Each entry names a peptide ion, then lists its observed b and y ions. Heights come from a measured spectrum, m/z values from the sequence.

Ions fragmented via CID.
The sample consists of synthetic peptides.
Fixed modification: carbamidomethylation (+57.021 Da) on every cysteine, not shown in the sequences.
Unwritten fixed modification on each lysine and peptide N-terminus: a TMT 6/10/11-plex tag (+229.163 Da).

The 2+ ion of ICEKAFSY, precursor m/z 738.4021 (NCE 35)
343.254  15 b1
495.296  29 b4^2
503.285  6 b2
530.815  55 b5^2
604.349  100 b6^2
632.328  23 b3
647.865  76 b7^2
844.477  22 y5
973.519  8 y6
989.585  2 b4
1060.623  2 b5
1133.550  38 y7

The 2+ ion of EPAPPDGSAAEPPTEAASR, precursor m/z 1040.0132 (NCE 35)
359.213  17 b1
404.225  6 y4
456.266  6 b2
527.303  22 b3
624.355  2 b4
731.368  3 y7
776.866  57 y16^2
812.384  2 y17^2
828.421  100 y8
836.435  86 b6
860.910  10 y18^2
893.457  6 b7
957.464  6 y9
980.489  3 b8
1028.501  3 y10
1051.526  1 b9
1099.538  5 y11
1122.563  6 b10
1186.570  2 y12
1243.591  90 y13
1251.605  46 b11
1358.618  3 y14
1455.671  6 y15
1552.724  24 y16
1675.801  2 b15
1720.814  26 y18
1904.907  1 b18

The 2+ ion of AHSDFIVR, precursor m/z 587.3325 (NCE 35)
175.119  5 y1
274.187  2 y2
301.207  10 b1
320.666  11 b4^2
387.271  1 y3
394.200  25 b5^2
437.233  9 y7^2
438.266  7 b2
450.742  12 b6^2
500.277  4 b7^2
525.298  4 b3
534.340  100 y4
640.325  92 b4
649.367  3 y5
736.399  9 y6
787.394  13 b5
873.458  20 y7
900.478  18 b6
999.546  18 b7

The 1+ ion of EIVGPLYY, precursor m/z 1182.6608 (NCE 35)
359.213  16 b1
472.297  43 b2
555.281  3 y4
571.365  68 b3
612.303  2 y5
628.387  46 b4
711.371  3 y6
725.440  7 b5
824.455  4 y7
838.524  58 b6
1001.587  100 b7

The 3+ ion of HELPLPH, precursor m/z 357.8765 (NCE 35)
156.077  6 y1
183.610  2 y3^2
184.118  2 b1^2
232.137  45 y4^2
248.639  32 b2^2
253.130  32 y2
288.679  5 y5^2
305.182  100 b3^2
366.214  3 y3
367.229  13 b1
410.250  7 b5^2
458.776  6 b6^2
463.266  92 y4
496.272  48 b2
576.350  3 y5
609.356  19 b3
819.493  1 b5

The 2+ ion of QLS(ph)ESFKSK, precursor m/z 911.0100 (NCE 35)
358.229  59 b1
376.276  69 y1
463.308  43 y2
471.313  69 b2
527.837  16 y5^2
592.358  5 y6^2
638.311  2 b3
675.857  7 y7^2
679.860  6 b7^2
723.376  22 b8^2
732.399  13 y8^2
767.354  21 b4
820.566  59 y3
967.634  41 y4
1001.454  5 b6
1054.666  100 y5
1183.709  96 y6
1350.707  19 y7
1358.712  21 b7
1445.744  2 b8
1463.791  15 y8

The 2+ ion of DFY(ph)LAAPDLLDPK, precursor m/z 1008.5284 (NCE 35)
345.197  2 b1
376.276  10 y1
473.328  71 y2
492.266  3 b2
588.355  3 y3
735.295  4 b3
762.899  3 y11^2
814.524  11 y5
836.433  3 y12^2
848.379  13 b4
919.416  19 b5
929.551  8 y6
990.453  100 b6
1026.603  19 y7
1087.506  3 b7
1097.640  5 y8
1168.677  4 y9
1202.533  13 b8
1281.762  3 y10
1315.617  4 b9
1428.701  6 b10
1524.791  1 y11
1543.728  58 b11
1640.781  2 b12
1671.860  1 y12

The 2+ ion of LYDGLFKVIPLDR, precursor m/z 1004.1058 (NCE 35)
343.254  7 b1
500.283  24 y4
506.318  8 b2
608.884  2 y8^2
613.367  9 y5
621.345  78 b3
648.392  11 b7^2
678.366  5 b4
693.937  100 y10^2
697.926  18 b8^2
712.435  10 y6
751.451  5 y11^2
754.468  28 b9^2
791.450  7 b5
832.982  9 y12^2
859.536  5 b11^2
917.050  30 b12^2
938.518  6 b6
1069.693  7 y7
1216.761  9 y8
1295.776  20 b7
1329.846  2 y9
1386.867  75 y10
1394.845  20 b8
1501.894  7 y11
1507.929  31 b9
1664.957  10 y12
1833.093  32 b12

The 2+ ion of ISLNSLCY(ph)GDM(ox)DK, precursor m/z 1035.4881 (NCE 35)
343.254  10 b1
376.276  54 y1
430.286  9 b2
491.303  4 y2
527.212  1 y6^2
543.370  11 b3
638.338  23 y3
657.413  23 b4
707.285  1 y9^2
744.445  16 b5
753.365  2 y4
764.307  2 y10^2
810.386  11 y5
820.849  2 y11^2
857.529  20 b6
864.365  5 y12^2
1017.560  100 b7
1053.416  5 y6
1213.447  8 y7
1260.590  9 b8
1317.611  5 b9
1326.531  9 y8
1413.563  12 y9
1432.638  40 b10
1527.606  7 y10
1579.673  4 b11
1640.690  4 y11
1694.700  30 b12
1727.722  11 y12